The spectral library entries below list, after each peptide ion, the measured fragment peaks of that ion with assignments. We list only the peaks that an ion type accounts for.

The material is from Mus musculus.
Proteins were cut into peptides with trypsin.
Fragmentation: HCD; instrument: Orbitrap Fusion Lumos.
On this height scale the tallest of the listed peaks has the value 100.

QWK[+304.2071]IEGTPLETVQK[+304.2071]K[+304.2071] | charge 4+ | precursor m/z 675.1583
	775.9932, int 100 = y(8)²⁺
	451.3205, int 68 = y(1)
	670.9211, int 57 = y(6)²⁺
	730.4226, int 56 = b(3)-NH3
	305.2144, int 45 = cleaved tag
	606.4041, int 42 = y(5)²⁺
	855.0265, int 40 = y(10)²⁺
	374.2269, int 31 = b(3)²⁺
	365.2215, int 26 = b(3)-H2O²⁺
	506.3462, int 25 = y(3)²⁺
	555.8783, int 24 = y(4)²⁺
	287.1510, int 18 = a(2)
	843.5076, int 17 = b(4)-NH3
	442.3155, int 17 = y(2)²⁺
	421.7656, int 17 = b(4)-H2O²⁺
	183.1489, int 16 = int(PL-CO)
	159.0916, int 16 = imm. W
	340.1871, int 15 = int(PLE)
	211.1441, int 15 = int(PL)
	102.0550, int 12 = imm. E
	919.5483, int 12 = y(11)²⁺
	546.3935, int 12 = int(K[+304.2071]I)
	315.1446, int 12 = b(2)
	517.6643, int 11 = y(8)³⁺
	727.4631, int 11 = y(7)²⁺
	297.1344, int 11 = b(2)-H2O
	1011.6780, int 10 = y(3)
	976.0964, int 10 = y(12)²⁺
	298.1194, int 9 = b(2)-NH3
	670.6565, int 8 = p-H2O⁴⁺
	972.5441, int 7 = b(5)-NH3
	860.5298, int 7 = b(4)
	619.3881, int 7 = int(WK[+304.2071])
	101.0710, int 7 = a(1)
	883.6194, int 7 = y(2)
	1029.5715, int 7 = b(6)-NH3
	365.7135, int 6 = b(3)-NH3²⁺
	486.2867, int 6 = b(5)-H2O²⁺
Confidence: almost certain

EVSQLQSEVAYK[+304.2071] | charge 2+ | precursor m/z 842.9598
	685.4210, int 100 = y(3)
	614.3840, int 88 = y(2)
	451.3203, int 82 = y(1)
	216.0980, int 68 = int(SQ)
	1000.5646, int 55 = y(6)
	784.4899, int 51 = y(4)
	426.1988, int 28 = b(4)-H2O
	201.1234, int 28 = a(2)
	229.1184, int 24 = b(2)
	1128.6233, int 22 = y(7)
	913.5325, int 22 = y(5)
	329.1823, int 19 = int(SQL)
	198.0874, int 18 = int(SQ-H2O)
	539.2824, int 16 = b(5)-H2O
	315.1665, int 16 = int(VSQ)
	298.1400, int 15 = b(3)-H2O
	444.2092, int 15 = b(4)
	242.1501, int 14 = int(QL)
	1111.5974, int 13 = y(7)-NH3
	297.1559, int 13 = int(VSQ-H2O)
	557.2939, int 12 = b(5)
	211.1078, int 11 = b(2)-H2O
	1241.7094, int 11 = y(8)
	316.1504, int 9 = b(3)
	305.2147, int 9 = cleaved tag
	458.2249, int 8 = int(LQSE)
	101.0711, int 7 = imm. Q
	1110.6136, int 7 = y(7)-H2O
	427.1830, int 7 = b(4)-NH3
	345.1407, int 6 = int(QSE)
	199.0715, int 6 = int(SE-H2O)
	217.0820, int 6 = int(SE)
	529.2988, int 6 = a(5)
	895.5231, int 5 = y(5)-H2O
	457.2400, int 5 = int(SQLQ)
	311.1721, int 5 = int(SQL-H2O)
	327.1302, int 5 = int(QSE-H2O)
	982.5580, int 4 = y(6)-H2O
	214.1552, int 4 = int(QL-CO)
	370.2091, int 4 = int(QLQ)
	540.2659, int 3 = b(5)-NH3
	754.3718, int 3 = b(7)-H2O
	428.2500, int 3 = int(VSQL)
	667.3440, int 3 = b(6)-H2O
	416.2136, int 2 = a(4)
	755.3579, int 2 = b(7)-NH3
	772.3815, int 2 = b(7)
	102.0549, int 2 = a(1)
Confidence: almost certain

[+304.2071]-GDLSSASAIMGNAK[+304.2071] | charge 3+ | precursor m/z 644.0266
	693.4223, int 100 = y(4)
	451.3204, int 91 = y(1)
	677.3799, int 62 = b(4)
	993.5186, int 57 = b(8)
	824.4637, int 53 = y(5)
	904.4707, int 44 = b(7)-H2O
	522.3575, int 44 = y(2)
	590.3476, int 40 = b(3)
	746.4015, int 37 = b(5)-H2O
	477.2632, int 32 = b(2)
	636.4008, int 32 = y(3)
	975.5073, int 31 = b(8)-H2O
	676.3961, int 28 = y(4)-NH3
	922.4808, int 27 = b(7)
	764.4120, int 27 = b(5)
	659.3697, int 22 = b(4)-H2O
	835.4487, int 19 = b(6)
	807.4408, int 18 = y(5)-NH3
	305.2146, int 13 = cleaved tag
	1106.6025, int 12 = b(9)
	104.0529, int 10 = imm. M
	817.4383, int 9 = b(6)-H2O
	937.5479, int 8 = y(6)
	159.0765, int 8 = int(SA)
	965.5223, int 7 = a(8)
	303.1123, int 7 = int(MGN)
	217.1369, int 7 = int(IM-CO)
	141.0659, int 6 = int(SA-H2O)
	619.3747, int 6 = y(3)-NH3
	374.1494, int 5 = int(MGNA)
	243.1091, int 4 = int(GNA)
	920.5232, int 4 = y(6)-NH3
	189.0696, int 3 = int(MG)
	245.1325, int 3 = int(IM)
	404.2226, int 3 = y(5)-NH3²⁺
	172.0718, int 3 = int(GN)
	894.4882, int 2 = a(7)
	649.3858, int 2 = a(4)
	562.3530, int 2 = a(3)
Confidence: almost certain